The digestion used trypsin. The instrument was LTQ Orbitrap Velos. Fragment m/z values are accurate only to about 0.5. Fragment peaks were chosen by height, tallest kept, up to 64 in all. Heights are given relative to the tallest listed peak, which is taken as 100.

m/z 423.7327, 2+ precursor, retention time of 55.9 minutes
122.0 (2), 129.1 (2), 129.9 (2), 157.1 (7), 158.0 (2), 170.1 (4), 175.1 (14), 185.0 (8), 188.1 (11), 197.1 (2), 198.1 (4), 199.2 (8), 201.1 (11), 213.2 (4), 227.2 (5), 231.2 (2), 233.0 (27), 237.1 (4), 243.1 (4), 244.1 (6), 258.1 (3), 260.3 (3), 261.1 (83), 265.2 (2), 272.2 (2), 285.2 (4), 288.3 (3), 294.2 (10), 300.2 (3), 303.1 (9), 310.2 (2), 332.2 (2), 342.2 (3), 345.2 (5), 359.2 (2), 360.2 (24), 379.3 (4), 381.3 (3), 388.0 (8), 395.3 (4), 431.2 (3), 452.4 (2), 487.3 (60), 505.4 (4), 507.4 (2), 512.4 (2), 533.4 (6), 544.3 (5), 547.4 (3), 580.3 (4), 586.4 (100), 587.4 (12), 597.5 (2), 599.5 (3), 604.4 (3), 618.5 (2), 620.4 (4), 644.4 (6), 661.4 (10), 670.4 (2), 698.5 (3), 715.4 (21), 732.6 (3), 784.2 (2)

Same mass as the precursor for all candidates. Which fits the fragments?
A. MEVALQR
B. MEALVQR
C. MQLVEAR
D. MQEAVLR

A fits best. The matched b and y ions number 11 for A, 9 for B, 5 for C and 6 for D.

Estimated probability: 0.99
What each peak is: 586.4: y5, 261.1: b2, 487.3: y4, 233.0: a2, 360.2: b3, 715.4: y6, 175.1: y1, 587.4: y5 13C, 294.2: y5^2, 303.1: y2, 544.3: b5, 285.2: y2-H2O, 243.1: b2-H2O, 431.2: b4, 342.2: b3-H2O, 332.2: a3